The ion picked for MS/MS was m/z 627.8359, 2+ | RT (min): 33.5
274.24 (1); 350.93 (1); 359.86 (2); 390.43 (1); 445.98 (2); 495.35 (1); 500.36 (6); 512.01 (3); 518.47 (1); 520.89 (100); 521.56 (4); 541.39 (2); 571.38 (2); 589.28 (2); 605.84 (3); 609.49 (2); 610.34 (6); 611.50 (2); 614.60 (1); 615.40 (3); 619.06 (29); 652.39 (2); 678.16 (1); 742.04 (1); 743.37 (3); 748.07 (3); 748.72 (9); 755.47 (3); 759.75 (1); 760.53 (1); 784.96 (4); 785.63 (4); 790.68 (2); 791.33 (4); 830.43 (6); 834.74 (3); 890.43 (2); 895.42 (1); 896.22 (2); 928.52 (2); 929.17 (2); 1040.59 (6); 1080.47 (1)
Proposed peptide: LTPISQDPEVR, 0.99
PTMs: none | Molecular formula: C54H91N15O19 | Calculated monoisotopic mass: 1253.6616 Da | Bonds covered: 6 of 10 | Measured neutral mass: 1253.657 Da | Stretches of unproven order: L1-T2, P3-I4, P8-E9, V10-R11
Peak annotations: {"y9++": 520.89, "p-H2O++": 619.06, "y7": 830.43, "y4": 500.36, "y9": 1040.59, "b7": 755.47, "y6": 743.37, "y5": 615.40, "y2": 274.24}

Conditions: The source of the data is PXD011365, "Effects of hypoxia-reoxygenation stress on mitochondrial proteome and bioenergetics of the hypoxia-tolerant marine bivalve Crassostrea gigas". The analysed material came from Magallana gigas. The sample: material: gill mitochondria. Digestion protease: trypsin. Note that fragmentation was by CID. Expect fragment mass errors of up to 0.5 m/z.